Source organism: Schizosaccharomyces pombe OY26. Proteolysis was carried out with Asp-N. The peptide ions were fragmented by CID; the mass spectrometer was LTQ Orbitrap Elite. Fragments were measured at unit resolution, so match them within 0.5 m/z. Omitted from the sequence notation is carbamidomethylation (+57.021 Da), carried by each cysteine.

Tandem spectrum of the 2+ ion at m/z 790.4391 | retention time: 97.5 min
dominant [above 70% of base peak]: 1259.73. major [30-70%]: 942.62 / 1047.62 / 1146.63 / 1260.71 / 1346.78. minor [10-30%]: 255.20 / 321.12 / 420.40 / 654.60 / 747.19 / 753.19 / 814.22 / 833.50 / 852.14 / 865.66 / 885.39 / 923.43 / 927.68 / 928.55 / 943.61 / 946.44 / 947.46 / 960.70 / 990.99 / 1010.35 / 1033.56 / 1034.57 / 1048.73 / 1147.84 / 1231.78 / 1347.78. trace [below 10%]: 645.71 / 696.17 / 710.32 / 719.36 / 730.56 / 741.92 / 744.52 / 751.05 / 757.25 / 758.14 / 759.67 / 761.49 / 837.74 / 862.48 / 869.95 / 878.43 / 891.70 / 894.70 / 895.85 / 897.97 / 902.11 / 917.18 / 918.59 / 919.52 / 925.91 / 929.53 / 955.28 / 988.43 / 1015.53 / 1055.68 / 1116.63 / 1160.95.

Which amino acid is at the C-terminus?
S (serine).

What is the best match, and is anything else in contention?
[+42.0106]-TEFIGSRISLISKS
Confidence: confident, 99%

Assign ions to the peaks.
{"b11": 1259.73, "b11 13C": 1260.71, "b10": 1146.63, "b12": 1346.78, "y10": 1047.62, "b12 13C": 1347.78, "b7": 833.50, "b8": 946.44, "b9": 1033.56, "y12++": 654.60, "b3": 420.40, "y3": 321.12, "b8 13C": 947.46, "y10 13C": 1048.73, "b9 13C": 1034.57, "b2-H2O": 255.20, "b9-H2O": 1015.53, "y11": 1160.95}

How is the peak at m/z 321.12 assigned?
m/z: 321.12 | Ion: y3 | Description: the last 3 residues (SKS), charge 1+